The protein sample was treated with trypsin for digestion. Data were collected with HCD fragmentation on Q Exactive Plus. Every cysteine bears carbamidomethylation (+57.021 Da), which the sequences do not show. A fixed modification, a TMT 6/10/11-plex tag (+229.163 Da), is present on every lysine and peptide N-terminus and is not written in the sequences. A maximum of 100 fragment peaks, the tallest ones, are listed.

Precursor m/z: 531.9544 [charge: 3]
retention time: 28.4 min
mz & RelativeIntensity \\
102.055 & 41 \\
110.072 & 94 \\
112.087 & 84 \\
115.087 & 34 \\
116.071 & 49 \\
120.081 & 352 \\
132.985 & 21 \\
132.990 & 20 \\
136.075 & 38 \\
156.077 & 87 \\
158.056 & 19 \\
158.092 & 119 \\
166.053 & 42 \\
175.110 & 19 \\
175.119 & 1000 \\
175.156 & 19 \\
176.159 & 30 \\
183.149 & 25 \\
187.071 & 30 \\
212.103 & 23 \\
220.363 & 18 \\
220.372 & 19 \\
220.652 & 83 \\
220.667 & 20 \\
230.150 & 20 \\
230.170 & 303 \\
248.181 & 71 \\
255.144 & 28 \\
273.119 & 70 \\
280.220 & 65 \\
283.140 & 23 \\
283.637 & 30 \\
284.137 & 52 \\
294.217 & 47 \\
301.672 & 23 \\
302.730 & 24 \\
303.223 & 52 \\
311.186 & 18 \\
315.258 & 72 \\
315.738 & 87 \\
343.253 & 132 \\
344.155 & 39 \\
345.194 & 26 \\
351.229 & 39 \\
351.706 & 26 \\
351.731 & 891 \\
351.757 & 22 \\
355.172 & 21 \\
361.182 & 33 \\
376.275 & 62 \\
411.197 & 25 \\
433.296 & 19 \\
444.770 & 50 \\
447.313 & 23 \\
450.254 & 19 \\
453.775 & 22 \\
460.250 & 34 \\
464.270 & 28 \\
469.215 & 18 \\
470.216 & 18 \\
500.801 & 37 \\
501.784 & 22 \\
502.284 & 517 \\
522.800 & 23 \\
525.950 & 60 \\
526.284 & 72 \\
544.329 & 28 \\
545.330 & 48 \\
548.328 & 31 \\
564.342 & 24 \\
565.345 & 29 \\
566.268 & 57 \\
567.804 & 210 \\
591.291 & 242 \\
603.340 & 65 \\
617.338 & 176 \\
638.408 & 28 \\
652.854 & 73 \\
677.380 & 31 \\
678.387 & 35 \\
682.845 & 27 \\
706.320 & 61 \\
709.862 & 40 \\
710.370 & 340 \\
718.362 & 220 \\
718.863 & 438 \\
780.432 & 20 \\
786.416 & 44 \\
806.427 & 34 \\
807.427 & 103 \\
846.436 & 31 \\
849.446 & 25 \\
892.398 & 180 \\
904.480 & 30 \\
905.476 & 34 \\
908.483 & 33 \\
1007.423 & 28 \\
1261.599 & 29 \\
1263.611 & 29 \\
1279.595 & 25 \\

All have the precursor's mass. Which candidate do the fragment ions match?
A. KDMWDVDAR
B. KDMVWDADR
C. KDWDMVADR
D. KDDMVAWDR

It's C: KDWDMVADR.

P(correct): 99%
Annotation: y1 at 175.119; y3 at 361.182; y4 at 460.250; y5 at 591.291; y6 at 706.320; y7 at 892.398; y8 at 1007.423; b1++ at 294.217; b2++ at 351.731; b3++ at 444.770; b4++ at 502.284; b5++ at 567.804; b6++ at 617.338; b7++ at 652.854; b8++ at 710.370; y1-NH3 at 158.092; y2-NH3 at 273.119; y3-NH3 at 344.155; prec-H2O+++ at 525.950; AD internal at 187.071; imm R-NH3 at 112.087; cleaved tag at 230.170; prec-H2O+++ isotope at 526.284